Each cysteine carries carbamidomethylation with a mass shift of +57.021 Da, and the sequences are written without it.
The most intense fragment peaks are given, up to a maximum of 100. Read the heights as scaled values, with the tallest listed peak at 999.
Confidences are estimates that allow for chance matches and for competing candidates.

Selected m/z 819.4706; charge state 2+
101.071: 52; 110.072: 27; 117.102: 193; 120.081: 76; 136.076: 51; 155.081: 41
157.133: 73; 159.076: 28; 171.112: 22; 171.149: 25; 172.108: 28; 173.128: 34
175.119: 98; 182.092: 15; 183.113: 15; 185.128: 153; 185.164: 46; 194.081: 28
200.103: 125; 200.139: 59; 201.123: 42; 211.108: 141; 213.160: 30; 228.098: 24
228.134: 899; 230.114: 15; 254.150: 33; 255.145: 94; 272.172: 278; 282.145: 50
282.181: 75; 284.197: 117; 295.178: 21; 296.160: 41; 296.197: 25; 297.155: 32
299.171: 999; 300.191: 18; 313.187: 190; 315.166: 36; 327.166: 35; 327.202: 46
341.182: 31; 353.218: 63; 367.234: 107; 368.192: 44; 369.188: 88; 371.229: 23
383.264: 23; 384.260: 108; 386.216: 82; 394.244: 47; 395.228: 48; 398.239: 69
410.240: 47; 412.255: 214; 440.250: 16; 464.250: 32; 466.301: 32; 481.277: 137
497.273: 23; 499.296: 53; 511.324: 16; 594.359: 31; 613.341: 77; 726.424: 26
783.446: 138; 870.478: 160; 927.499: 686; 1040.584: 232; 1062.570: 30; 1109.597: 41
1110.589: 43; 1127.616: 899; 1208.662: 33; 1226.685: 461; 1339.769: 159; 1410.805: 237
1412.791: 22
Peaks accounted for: 175.119 = y1, 272.172 = y2, 386.216 = y3, 499.296 = y4, 613.341 = y5, 726.424 = y6, 783.446 = y7, 870.478 = y8, 927.499 = y9, 464.250 = y9^2+, 1040.584 = y10, 1127.616 = y11, 1226.685 = y12, 1339.769 = y13, 1410.805 = y14, 228.134 = b2, 299.171 = b3, 412.255 = b4, 511.324 = b5, 255.145 = y2-NH3, 369.188 = y3-NH3, 1109.597 = y11-H2O, 1110.589 = y11-NH3, 1208.662 = y12-H2O, 211.108 = b2-NH3, 282.145 = b3-NH3, 394.244 = b4-H2O, 395.228 = b4-NH3, 200.139 = a2, 384.260 = a4, 157.133 = internal AL-CO, 171.112 = internal LG, 172.108 = internal QA-CO, 173.128 = internal SL-CO, 183.113 = internal SL-H2O, 185.128 = internal AL, 185.164 = internal LV-CO, 200.103 = internal QA, 201.123 = internal SL, 213.160 = internal LV, 282.181 = internal LVS-H2O, 284.197 = internal ALV, 300.191 = internal LVS, 313.187 = internal QAL, 315.166 = internal LGSG, 371.229 = internal ALVS, 398.239 = internal GLNL, 101.071 = imm Q
Proposed peptide: VQALVSLGSGLNLNPR
Estimated confidence: 99%
Modifications: none
Monoisotopic mass: 1636.9261 Da
Cleavages seen: 14 of 15
Stretches of unproven order: V1-Q2

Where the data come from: The sample under study is from Synechococcus elongatus PCC 7942 = FACHB-805. The study examines how thylakoid membranes and photosynthetic complexes are formed in the cyanobacterium Synechococcus elongatus PCC 7942. Thylakoid biogenesis was modulated by light: cultures were grown 14 days under growth light or high light, then the high-light culture was moved to low light for 5 days. Thylakoid membrane proteomes were compared across these stages by label-free quantification. Conditions of this sample: strain: PCC 7942; material: isolated thylakoid membranes; genotype: wild type; medium: BG11; treatment: growth light (40 µmol photons m-2 s-1); time: 14 days. Proteins were subjected to digestion with trypsin. Acquisition was done on Q Exactive.